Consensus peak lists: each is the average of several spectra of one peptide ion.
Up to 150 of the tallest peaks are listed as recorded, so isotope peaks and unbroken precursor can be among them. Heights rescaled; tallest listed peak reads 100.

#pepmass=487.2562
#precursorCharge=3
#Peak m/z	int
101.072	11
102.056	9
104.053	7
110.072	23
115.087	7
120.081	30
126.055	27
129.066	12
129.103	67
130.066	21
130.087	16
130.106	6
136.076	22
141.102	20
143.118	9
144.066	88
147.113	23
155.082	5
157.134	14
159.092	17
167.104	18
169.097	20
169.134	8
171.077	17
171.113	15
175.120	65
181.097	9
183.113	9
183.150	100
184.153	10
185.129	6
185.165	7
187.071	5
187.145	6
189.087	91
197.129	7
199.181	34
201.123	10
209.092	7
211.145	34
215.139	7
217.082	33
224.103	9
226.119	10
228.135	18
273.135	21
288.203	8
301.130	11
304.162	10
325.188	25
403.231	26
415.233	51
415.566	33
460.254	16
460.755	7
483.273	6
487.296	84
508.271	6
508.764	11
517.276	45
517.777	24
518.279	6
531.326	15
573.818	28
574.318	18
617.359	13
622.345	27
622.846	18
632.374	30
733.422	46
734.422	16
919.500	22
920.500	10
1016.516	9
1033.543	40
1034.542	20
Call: DTPINWTTKVER (99%)
Matched intensity: 57%; Backbone bonds with an ion: 10 of 11; Organism: Escherichia coli
Assigned peaks: 183.150 = internal PI-CO, 189.087 = a2, 175.120 = y1, 415.233 = y10+++, 733.422 = y6, 517.276 = y8++, 1033.543 = y8, 211.145 = internal PI, 415.566 = y10+++ isotope, 217.082 = b2, 632.374 = y5, 573.818 = y9++, 622.345 = y10++, 403.231 = y3, 325.188 = internal PIN, 517.777 = y8++ isotope, 919.500 = y7, 273.135 = internal NW-CO, 1034.542 = y8 isotope, 622.846 = y10++ isotope, 228.135 = internal IN, 574.318 = y9++ isotope, 159.092 = imm(W), 734.422 = y6 isotope, 460.254 = y7++, 531.326 = y4, 508.764 = y8-NH3++, 301.130 = internal NW, 920.500 = y7 isotope, 304.162 = y2, 184.153 = internal PI-CO isotope, 102.056 = imm(E), 1016.516 = y8-NH3, 460.755 = y7++ isotope, 508.271 = y8-H2O++, 518.279 = y8++ 2nd isotope

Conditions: Species sampled: Escherichia coli. The fragmentation method was HCD.